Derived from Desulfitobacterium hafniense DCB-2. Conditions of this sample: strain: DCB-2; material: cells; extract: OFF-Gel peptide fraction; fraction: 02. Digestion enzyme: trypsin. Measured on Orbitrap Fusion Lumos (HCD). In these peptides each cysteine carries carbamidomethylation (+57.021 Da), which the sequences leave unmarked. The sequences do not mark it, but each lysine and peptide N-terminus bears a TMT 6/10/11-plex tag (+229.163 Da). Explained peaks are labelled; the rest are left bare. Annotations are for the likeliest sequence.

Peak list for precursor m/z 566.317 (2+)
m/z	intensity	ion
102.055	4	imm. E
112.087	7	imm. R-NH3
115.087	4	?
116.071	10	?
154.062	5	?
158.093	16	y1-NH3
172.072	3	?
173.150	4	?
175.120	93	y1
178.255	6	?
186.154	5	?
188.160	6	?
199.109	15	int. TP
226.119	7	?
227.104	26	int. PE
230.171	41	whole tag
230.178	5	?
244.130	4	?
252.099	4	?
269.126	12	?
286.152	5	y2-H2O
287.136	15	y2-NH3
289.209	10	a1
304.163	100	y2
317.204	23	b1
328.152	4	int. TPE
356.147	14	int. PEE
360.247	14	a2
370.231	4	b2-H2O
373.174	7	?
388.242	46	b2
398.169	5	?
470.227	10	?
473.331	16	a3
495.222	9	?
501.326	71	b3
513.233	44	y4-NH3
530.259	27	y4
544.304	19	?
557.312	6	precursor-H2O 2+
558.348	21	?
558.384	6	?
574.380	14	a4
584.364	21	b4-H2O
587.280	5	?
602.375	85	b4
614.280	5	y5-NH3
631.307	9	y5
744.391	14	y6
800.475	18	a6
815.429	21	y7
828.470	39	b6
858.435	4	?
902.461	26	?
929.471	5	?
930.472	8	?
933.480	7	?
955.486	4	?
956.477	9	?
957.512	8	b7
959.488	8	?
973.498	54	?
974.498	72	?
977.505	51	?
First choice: SALTPEER (99%)
Modified residues: only the fixed ones | Molecular formula: C45[13C]4H83N12[15N]O17 | Matched intensity: 67% | Bond coverage: 6 of 7 | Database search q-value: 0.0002 | Source protein: 5-formyltetrahydrofolate cyclo-ligase (Dhaf_1395, B8G2D3) | Residues: 23-30 | Taxon: Desulfitobacterium hafniense | Observed mass: 1130.619 Da